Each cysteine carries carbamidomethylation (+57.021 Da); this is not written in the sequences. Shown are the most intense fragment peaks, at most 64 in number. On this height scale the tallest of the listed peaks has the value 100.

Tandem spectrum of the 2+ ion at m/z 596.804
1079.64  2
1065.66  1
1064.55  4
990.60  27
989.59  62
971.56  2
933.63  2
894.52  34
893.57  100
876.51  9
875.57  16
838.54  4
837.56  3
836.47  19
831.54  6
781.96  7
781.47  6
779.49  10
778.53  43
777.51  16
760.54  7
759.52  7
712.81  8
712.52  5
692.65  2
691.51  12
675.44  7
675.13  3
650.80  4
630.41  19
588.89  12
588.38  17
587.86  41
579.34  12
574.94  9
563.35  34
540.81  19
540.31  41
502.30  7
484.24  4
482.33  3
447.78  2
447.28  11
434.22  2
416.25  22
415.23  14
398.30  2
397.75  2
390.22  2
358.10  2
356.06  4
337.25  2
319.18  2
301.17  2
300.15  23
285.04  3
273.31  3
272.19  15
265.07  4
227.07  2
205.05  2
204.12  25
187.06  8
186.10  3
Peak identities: 204.12 = y2, 319.18 = y3, 416.25 = y4, 563.35 = y5, 691.51 = y6, 778.53 = y7, 893.57 = y8, 447.28 = y8++, 1079.64 = y9, 540.31 = y9++, 300.15 = b2, 415.23 = b3, 502.30 = b4, 630.41 = b5, 777.51 = b6, 989.59 = b8, 875.57 = y8-H2O, 484.24 = b4-H2O, 759.52 = b6-H2O, 971.56 = b8-H2O, 272.19 = a2, 587.86 = p-H2O++, 692.65 = y6 isotope, 779.49 = y7 isotope, 894.52 = y8 isotope, 990.60 = b8 isotope
Putative IDs: {"LWDSKFPDGK": "secure, 99%"}
Modifications: none
Elemental formula: C56H81N13O16
Cleavages seen: 8 of 9
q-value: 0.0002
Neutral mass: 1191.593 Da

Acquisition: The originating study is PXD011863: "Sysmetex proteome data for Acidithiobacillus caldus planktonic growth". Origin (species): Acidithiobacillus caldus. Experimental condition: material: planktonic cells. The proteins were cleaved with trypsin. These spectra were measured on LTQ Orbitrap Elite. Fragment m/z values are accurate only to about 0.5.